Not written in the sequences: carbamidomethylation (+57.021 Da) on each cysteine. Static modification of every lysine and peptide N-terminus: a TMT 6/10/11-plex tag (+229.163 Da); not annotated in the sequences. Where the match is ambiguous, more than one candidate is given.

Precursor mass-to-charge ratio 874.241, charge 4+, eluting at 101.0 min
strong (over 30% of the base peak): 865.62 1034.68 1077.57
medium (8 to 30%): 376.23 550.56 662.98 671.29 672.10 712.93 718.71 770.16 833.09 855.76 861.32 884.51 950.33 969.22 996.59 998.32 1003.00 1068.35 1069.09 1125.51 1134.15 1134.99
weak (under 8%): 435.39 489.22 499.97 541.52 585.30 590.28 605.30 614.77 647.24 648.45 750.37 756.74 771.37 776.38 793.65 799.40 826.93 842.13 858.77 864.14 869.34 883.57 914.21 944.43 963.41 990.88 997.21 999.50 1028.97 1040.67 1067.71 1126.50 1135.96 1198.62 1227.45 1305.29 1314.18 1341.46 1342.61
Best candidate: LLEQGVETQNPTQVGTALQVFHNLGTLK
Reliability: secure, 99%
Other possibilities: nothing close
Formula: C150[13C]8H259N39[15N]2O47 | Monoisotopic mass: 3492.9346 Da | Matched intensity: 27% | Bonds covered: 9 of 27 | Precursor neutral mass: 3492.935 Da
Annotation:
376.23  y1
489.22  y2
585.30  b3
590.28  y3
647.24  y4
671.29  b10++
770.16  b5
855.76  y14-NH3++ or y14-H2O++
869.34  b6
998.32  b7 or b17++
1077.57  y18++
1125.51  y19-NH3++ or y19-H2O++
1134.15  y19++
1227.45  b9
1341.46  b10

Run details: Species of origin: Mus musculus. Enzyme used for proteolysis: trypsin. Fragmentation technique: CID. Fragments were measured at unit resolution, so match them within 0.5 m/z.